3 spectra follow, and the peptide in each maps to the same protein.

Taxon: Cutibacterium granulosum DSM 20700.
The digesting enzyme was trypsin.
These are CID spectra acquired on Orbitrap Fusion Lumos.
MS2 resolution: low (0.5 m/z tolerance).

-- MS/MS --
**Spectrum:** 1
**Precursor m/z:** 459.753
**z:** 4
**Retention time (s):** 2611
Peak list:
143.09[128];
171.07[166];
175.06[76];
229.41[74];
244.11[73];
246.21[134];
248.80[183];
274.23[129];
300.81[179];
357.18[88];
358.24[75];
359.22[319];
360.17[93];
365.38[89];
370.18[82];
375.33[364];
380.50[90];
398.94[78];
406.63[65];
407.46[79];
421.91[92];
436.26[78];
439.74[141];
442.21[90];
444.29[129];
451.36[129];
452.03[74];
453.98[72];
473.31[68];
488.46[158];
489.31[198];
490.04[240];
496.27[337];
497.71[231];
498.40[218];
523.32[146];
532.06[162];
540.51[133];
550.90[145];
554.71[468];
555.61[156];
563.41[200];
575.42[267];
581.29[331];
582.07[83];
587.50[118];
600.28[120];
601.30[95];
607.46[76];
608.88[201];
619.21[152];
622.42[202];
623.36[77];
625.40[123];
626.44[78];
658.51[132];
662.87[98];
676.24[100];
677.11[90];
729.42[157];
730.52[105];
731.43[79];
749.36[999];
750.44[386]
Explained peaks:
300.81  b6++
357.18  b3
359.22  y3
360.17  y3 iso1
365.38  b7++ or y7++
370.18  y10+++ or b10+++
421.91  b8++
488.46  y4
497.71  y9++
554.71  y10++ or b10++
587.50  y5
600.28  b6
619.21  y11++
625.40  b12++
658.51  y6
729.42  y7 or b7
Sequence: LKDGADEIQHAAVEVLK
Certainty: very high

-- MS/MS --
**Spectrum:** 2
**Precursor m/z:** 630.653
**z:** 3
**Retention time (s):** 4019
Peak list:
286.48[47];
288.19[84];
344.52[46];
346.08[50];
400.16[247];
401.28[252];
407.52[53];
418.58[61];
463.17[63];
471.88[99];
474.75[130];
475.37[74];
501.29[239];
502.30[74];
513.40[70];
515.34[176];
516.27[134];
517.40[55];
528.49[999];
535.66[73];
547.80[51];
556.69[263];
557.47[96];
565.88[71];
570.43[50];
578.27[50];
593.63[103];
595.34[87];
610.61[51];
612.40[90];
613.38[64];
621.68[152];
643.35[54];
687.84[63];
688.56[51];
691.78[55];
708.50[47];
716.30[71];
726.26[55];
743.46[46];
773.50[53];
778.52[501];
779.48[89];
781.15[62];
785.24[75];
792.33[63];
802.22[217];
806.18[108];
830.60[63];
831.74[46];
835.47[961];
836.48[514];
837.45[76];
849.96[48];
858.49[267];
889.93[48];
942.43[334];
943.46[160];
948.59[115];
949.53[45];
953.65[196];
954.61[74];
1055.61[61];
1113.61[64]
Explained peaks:
288.19  y2 or b2
401.28  y3
471.88  b8++
474.75  y8++
528.49  b9++
556.69  b10++
687.84  b12++
778.52  y6
779.48  y6 iso1
802.22  y14++ or b14++
835.47  y7
836.48  y7 iso1
858.49  b15++
942.43  b8
943.46  b8 iso1
948.59  y8
949.53  y8 iso1
1055.61  b9
Sequence: MRVPDDVELGFDDLIR
Certainty: very high

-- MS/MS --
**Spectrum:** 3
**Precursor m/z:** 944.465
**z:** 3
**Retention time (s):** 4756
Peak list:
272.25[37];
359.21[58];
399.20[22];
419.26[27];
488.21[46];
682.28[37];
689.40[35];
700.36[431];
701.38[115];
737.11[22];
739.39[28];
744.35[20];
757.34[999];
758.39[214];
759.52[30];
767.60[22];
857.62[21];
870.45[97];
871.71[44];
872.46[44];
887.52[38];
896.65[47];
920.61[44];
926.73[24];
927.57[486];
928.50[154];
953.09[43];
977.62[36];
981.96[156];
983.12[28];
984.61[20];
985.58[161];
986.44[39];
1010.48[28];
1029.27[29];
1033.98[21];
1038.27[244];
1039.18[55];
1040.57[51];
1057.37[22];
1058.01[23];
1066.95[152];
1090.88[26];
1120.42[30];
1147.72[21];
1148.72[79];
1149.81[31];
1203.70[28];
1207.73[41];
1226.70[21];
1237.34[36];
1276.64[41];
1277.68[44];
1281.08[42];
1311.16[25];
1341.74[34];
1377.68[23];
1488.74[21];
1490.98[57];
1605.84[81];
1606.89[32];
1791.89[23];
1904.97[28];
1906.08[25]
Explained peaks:
272.25  y2
359.21  y3
399.20  b4
488.21  y4
682.28  y6-H2O
689.40  b12++
700.36  y6
701.38  y6 iso1
737.11  b13-H2O++
739.39  y7-H2O
744.35  b7
757.34  y7
758.39  y7 iso1
870.45  y8
872.46  b8
887.52  b15-H2O++
896.65  b15++
927.57  y9
928.50  y9 iso1
953.09  b16++
981.96  b17++
985.58  b9
986.44  b9 iso1
1038.27  b18++
1040.57  y10
1066.95  b19++
1148.72  b10
1149.81  b10 iso1
1226.70  y11
1276.64  b11
1341.74  y12
1377.68  b12
1605.84  b14
1606.89  b14 iso1
1791.89  b15
1904.97  b16
1906.08  b16 iso1
Sequence: LVEGSEEQIYQTLDWLGLGPDESPR
Certainty: very high

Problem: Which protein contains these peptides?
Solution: Glutamate--tRNA ligase (gltX, U1F6W5).

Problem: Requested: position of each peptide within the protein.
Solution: LVEGSEEQIYQTLDWLGLGPDESPR (28-52), MRVPDDVELGFDDLIR (135-150), LKDGADEIQHAAVEVLK (384-400).

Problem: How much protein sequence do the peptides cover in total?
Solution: That is 58 of 472 residues, so 12%.